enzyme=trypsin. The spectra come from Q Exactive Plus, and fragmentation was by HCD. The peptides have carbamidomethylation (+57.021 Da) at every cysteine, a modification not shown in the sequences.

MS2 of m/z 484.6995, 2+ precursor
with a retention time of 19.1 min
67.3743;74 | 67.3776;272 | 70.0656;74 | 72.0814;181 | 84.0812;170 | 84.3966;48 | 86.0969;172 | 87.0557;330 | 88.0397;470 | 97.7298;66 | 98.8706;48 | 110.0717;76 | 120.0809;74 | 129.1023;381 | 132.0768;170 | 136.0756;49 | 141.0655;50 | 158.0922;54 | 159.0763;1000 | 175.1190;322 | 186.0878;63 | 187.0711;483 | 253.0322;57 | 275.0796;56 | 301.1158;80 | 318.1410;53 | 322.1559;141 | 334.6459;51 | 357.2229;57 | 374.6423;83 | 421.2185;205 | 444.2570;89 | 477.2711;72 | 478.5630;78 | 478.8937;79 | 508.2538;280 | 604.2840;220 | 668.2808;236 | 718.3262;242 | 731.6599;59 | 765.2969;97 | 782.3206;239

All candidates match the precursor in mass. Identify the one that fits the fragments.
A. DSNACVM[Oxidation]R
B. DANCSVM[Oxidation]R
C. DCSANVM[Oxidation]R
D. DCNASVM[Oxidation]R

Final answer: B, DANCSVM[Oxidation]R. Matched b and y ion counts: 3 for A, 9 for B, 3 for C and 4 for D.

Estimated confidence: near certain
Fragment ions: 72.0814 [V immonium], 87.0557 [N immonium], 88.0397 [a1+], 158.0922 [y1-NH3+], 159.0763 [a2+], 175.1190 [y1+], 186.0878 [internal-AN], 187.0711 [b2+], 275.0796 [internal-NC], 301.1158 [b3+], 322.1559 [y2+], 334.6459 [y5++], 357.2229 [y3-CH4SO+], 421.2185 [y3+], 444.2570 [y4-CH4SO+], 508.2538 [y4+], 604.2840 [y5-CH4SO+], 668.2808 [y5+], 718.3262 [y6-CH4SO+], 765.2969 [y6-NH3+], 782.3206 [y6+]